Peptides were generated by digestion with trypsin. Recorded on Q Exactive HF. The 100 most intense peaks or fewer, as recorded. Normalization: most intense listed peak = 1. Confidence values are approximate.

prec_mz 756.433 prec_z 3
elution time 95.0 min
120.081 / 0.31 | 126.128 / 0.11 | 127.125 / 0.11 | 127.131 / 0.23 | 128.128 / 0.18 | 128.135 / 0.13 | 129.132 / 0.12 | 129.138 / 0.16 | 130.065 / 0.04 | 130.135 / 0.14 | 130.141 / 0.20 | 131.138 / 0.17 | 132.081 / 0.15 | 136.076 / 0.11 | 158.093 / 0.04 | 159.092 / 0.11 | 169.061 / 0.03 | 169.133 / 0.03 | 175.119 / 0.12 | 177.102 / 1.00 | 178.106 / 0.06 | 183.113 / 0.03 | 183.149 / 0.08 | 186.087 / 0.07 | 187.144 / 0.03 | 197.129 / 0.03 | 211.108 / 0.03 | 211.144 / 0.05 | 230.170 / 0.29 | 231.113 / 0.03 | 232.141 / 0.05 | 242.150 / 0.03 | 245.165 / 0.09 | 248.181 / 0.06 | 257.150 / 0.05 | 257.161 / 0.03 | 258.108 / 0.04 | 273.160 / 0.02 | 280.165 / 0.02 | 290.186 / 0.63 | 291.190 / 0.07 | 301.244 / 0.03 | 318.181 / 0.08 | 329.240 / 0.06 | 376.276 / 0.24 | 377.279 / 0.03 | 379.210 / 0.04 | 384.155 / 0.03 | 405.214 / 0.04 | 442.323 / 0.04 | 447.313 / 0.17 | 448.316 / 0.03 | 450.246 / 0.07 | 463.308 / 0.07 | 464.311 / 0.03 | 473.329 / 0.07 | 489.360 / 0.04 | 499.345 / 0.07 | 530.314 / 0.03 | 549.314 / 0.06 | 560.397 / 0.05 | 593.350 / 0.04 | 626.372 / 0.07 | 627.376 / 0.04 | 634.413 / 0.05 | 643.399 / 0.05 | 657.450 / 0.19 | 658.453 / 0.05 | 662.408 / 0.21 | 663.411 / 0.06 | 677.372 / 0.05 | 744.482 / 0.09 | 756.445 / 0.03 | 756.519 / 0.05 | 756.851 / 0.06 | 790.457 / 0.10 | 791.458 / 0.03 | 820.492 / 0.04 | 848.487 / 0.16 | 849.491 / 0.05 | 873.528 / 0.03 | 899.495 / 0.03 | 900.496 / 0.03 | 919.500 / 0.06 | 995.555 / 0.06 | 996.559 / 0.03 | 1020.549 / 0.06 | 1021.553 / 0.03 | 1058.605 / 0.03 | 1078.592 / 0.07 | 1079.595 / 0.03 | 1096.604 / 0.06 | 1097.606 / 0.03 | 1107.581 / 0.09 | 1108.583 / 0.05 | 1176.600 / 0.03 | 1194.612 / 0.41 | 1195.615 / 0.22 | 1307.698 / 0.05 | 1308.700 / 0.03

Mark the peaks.
376.276 (y1 +K[TMT6plex]), 447.313 (y2 +A), 560.397 (y3 +L), 657.450 (y4 +P), 744.482 (y5 +S), 873.528 (y6 +E), 1058.605 (y8 +GQ), 329.240 (b1 +[TMT6plex]-V), 442.323 (b2 +I), 499.345 (b3 +G), 662.408 (b4 +Y), 848.487 (b5 +W), 995.555 (b6 +F), 1096.604 (b7 +T), 1078.592 (b7-H2O), 301.244 (a1), 634.413 (a4), 820.492 (a5), 120.081 (immonium F), 136.076 (immonium Y), 159.092 (immonium W), 230.170 (whole tag), 126.128 (reporter ion), 127.125 (reporter ion), 127.131 (reporter ion), 128.128 (reporter ion), 128.135 (reporter ion), 129.132 (reporter ion), 129.138 (reporter ion), 130.135 (reporter ion), 130.141 (reporter ion), 131.138 (reporter ion), 377.279 (y1 isotope), 448.316 (y2 isotope), 658.453 (y4 isotope), 663.411 (b4 isotope), 849.491 (b5 isotope), 996.559 (b6 isotope), 1079.595 (b7-H2O isotope), 1097.606 (b7 isotope)

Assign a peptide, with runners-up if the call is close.
* [TMT6plex]-VIGYWFTIGQESPLAK[TMT6plex] (confidence 0.99)